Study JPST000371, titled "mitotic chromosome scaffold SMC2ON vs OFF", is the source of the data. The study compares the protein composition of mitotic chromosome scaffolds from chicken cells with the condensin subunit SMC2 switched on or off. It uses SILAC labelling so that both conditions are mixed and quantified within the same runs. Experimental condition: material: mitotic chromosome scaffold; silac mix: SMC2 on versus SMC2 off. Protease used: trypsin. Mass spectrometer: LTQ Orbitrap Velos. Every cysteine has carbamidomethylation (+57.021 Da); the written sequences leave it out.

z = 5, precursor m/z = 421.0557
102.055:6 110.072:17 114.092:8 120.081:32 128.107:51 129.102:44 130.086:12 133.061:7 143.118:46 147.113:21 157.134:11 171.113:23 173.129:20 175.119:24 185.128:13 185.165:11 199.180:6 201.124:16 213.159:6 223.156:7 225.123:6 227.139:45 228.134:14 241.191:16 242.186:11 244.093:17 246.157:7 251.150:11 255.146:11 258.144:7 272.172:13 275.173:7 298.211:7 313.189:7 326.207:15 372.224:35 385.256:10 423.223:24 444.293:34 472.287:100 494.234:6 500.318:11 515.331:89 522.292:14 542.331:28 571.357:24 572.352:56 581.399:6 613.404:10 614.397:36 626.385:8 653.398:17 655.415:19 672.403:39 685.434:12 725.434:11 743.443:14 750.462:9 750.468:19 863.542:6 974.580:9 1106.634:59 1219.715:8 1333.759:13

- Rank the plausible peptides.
  1. SKLAAAILGGIDQIHIKPGAK: high

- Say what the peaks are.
  110.072	immonium H
129.102	y1-H2O
130.086	y1-NH3
147.113	y1
201.124	y2-NH3
228.134	internal-LGG
258.144	y3-NH3
275.173	y3
298.211	internal-AIL
372.224	y4
494.234	internal-DQIH
500.318	y5
542.331	b6
613.404	y6
655.415	b7
750.462	y7
863.542	y8
974.580	y9-NH3
1106.634	y10
1219.715	y11
1333.759	y13

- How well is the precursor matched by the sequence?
  Computed m/z 421.0557, giving +0.1 ppm error.

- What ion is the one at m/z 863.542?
  It is y8 at m/z 863.542: the last 8 residues (IHIKPGAK), charge 1+.

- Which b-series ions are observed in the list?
  b6 and b7.